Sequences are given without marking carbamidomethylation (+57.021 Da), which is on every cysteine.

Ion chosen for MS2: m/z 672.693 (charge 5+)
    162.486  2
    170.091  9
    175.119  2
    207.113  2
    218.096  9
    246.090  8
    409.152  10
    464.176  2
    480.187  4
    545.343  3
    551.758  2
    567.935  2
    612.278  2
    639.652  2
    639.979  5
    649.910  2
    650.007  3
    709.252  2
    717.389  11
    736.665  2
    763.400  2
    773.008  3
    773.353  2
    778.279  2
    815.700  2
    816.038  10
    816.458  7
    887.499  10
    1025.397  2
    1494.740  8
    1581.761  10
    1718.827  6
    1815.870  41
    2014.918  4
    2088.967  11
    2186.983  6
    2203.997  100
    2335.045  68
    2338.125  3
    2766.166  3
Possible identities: {"NMYAGGDSTQMN(+0.98)GDTPHSGGQGGGGHAVGDELKR": "90%"}
Calculated mass: 3358.4327 Da | Matched intensity: 86% | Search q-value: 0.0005 | Precursor neutral mass: 3358.429 Da | Order not shown by the fragments: N1-M2, S8-Q10, G13-D14, G19-H26, G29-D30, E31-K33
Annotated peaks: y1 = 175.119, y4 = 545.343, y6 = 717.389, y7 = 816.458, y8 = 887.499, y16 = 1494.740, y17 = 1581.761, y18 = 1718.827, y19 = 1815.870, y20^3 = 639.652, y22 = 2088.967, y23 = 2203.997, y24 = 2335.045, y28 = 2766.166, b2 = 246.090, b3 = 409.152, b4 = 480.187, b7 = 709.252, b10 = 1025.397, y21-NH3 = 2014.918, y23-NH3 = 2186.983, b8-H2O = 778.279, a2 = 218.096

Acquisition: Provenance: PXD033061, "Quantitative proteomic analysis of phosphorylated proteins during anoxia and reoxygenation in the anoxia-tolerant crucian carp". Species sampled: Carassius carassius. Recorded for this sample: material: brain; extract: phosphopeptides (TiO2 enrichment). Enzymatic digestion was performed using trypsin. Measured on Q Exactive.